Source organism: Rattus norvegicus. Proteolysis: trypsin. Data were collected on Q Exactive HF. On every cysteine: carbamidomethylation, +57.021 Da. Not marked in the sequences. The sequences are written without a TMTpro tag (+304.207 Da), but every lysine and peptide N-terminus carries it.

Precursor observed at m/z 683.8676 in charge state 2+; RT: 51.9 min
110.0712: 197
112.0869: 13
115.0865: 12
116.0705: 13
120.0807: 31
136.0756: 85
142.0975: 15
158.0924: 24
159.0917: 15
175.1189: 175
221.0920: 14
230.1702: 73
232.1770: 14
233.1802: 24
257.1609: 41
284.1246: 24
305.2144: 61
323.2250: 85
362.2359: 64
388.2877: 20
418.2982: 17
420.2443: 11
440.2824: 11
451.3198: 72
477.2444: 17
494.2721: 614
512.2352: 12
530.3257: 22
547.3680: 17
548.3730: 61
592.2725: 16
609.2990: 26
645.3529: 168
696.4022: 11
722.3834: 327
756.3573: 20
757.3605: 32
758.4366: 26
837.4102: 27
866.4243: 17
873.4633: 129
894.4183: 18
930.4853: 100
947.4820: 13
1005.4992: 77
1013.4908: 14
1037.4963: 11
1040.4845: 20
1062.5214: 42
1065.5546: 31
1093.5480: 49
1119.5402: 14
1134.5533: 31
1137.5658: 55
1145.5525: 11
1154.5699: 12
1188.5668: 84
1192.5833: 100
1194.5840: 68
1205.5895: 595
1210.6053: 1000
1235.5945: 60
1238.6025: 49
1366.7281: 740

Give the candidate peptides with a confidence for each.
GPADIN(deam)GYVR, 0.99

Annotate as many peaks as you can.
m/z 1366.7281: parent
m/z 494.2721: y4
m/z 722.3834: y6
m/z 175.1189: y1
m/z 645.3529: b4
m/z 873.4633: b6
m/z 930.4853: b7
m/z 136.0756: immonium Y
m/z 1005.4992: y9
m/z 362.2359: b1
m/z 305.2144: intact tag
m/z 1093.5480: b8
m/z 257.1609: y2-NH3
m/z 1065.5546: a8
m/z 837.4102: y7
m/z 758.4366: b5
m/z 609.2990: y5
m/z 284.1246: internal PAD
m/z 158.0924: y1-NH3
m/z 530.3257: b3
m/z 477.2444: y4-NH3
m/z 592.2725: y5-NH3
m/z 112.0869: immonium R-NH3
m/z 512.2352: internal PADIN(deam)

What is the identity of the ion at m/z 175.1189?
The peak at m/z 175.1189 is y1: the last residue (R), charge 1+.

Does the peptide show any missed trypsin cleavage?
No missed cleavages.

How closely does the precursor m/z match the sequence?
m/z calculated: 683.8679. Resulting error: -0.5 ppm.

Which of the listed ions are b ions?
b1, b3, b4, b5, b6, b7 and b8.